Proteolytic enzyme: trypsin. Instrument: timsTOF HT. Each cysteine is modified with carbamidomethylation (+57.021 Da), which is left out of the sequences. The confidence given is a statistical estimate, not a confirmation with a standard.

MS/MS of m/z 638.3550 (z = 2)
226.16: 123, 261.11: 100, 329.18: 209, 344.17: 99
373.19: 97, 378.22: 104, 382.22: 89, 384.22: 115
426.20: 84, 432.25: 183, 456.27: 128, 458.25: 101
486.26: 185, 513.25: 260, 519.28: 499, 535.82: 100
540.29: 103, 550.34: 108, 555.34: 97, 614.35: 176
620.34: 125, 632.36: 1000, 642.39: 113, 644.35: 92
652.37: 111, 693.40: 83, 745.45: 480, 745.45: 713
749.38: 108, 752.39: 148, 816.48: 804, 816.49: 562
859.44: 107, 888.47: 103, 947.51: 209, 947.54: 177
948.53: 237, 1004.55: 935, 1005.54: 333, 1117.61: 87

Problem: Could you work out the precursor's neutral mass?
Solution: With 1.00728 as the proton mass, (m/z − 1.00728) × 2 = 1274.695 Da.

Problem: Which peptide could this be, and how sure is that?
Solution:
1) ASLGMAILSN[Deamidated]GLK (confidence 95%)

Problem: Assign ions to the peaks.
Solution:
- 632.36: y6
- 1004.55: y10
- 816.48: y8
- 519.28: y5
- 745.45: y7
- 513.25: b6-H2O
- 329.18: b4
- 947.51: y9
- 432.25: y4
- 614.35: y6-H2O
- 373.19: internal LGMA
- 644.35: b7
- 1117.61: y11

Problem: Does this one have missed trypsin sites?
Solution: No.